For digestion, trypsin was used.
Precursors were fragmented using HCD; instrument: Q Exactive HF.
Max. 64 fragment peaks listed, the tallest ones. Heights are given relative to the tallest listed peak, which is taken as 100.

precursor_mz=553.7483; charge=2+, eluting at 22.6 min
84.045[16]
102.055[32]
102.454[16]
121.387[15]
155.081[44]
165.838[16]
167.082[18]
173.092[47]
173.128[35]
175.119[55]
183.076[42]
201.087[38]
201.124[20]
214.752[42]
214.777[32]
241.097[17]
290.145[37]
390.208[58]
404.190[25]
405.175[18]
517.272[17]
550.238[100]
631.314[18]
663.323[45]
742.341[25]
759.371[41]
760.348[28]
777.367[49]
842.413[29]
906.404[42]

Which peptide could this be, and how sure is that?
EAENLC(+57.02)SQR, 99%

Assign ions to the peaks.
- y1, 175.119
- y3, 390.208
- y4, 550.238
- y5, 663.323
- y6, 777.367
- y7, 906.404
- b2, 201.087
- b2-18, 183.076
- a1, 102.055
- a2, 173.092
- imm E-18, 84.045
Likely interfering peptide: VTM(+15.99)QNLNDR/2 at m/z 553.77, with b2 201.124, y2 290.145, y3 404.190, y4 517.272, y5 631.314, y6 759.371